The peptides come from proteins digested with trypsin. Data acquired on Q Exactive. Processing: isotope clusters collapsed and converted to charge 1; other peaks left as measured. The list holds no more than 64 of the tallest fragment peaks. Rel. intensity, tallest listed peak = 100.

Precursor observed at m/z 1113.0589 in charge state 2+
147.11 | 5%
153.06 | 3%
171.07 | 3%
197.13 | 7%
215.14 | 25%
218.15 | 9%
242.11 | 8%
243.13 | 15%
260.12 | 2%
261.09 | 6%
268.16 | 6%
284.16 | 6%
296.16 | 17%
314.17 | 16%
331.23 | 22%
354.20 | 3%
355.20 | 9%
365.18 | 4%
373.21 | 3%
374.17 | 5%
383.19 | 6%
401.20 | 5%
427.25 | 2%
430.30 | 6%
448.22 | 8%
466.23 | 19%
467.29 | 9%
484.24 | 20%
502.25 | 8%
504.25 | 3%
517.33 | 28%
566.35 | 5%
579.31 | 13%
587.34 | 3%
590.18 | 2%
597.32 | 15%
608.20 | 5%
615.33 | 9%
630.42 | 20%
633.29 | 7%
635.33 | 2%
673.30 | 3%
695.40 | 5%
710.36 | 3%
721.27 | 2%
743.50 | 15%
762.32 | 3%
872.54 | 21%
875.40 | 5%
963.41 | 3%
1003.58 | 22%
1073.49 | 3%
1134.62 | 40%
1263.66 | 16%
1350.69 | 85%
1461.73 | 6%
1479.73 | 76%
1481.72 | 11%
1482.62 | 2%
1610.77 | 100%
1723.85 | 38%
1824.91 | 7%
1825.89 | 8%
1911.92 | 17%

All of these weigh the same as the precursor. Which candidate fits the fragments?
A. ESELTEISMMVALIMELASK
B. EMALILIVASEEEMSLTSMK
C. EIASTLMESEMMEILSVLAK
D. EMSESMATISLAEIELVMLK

The answer is C.

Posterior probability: 99%
Peak identities: y1 +K at 147.11; y2 +A at 218.15; y3 +L at 331.23; y4 +V at 430.30; y5 +S at 517.33; y6 +L at 630.42; y7 +I at 743.50; y8 +E at 872.54; y9 +M at 1003.58; y10 +M at 1134.62; y11 +E at 1263.66; y12 +S at 1350.69; y13 +E at 1479.73; y14 +M at 1610.77; y15 +L at 1723.85; y16 +T at 1824.91; y17 +S at 1911.92; b2 +EI at 243.13; b3 +A at 314.17; b4 +S at 401.20; b5 +T at 502.25; b6 +L at 615.33; b8 +ME at 875.40; b13 at 1482.62; y13-H2O at 1461.73; b3-H2O at 296.16; b4-H2O at 383.19; b5-H2O at 484.24; b6-H2O at 597.32; b10-H2O at 1073.49; a2 at 215.14; a4 at 373.21; a6 at 587.34; internal-AST-H2O at 242.11; internal-AST at 260.12; internal-ME at 261.09; internal-LME at 374.17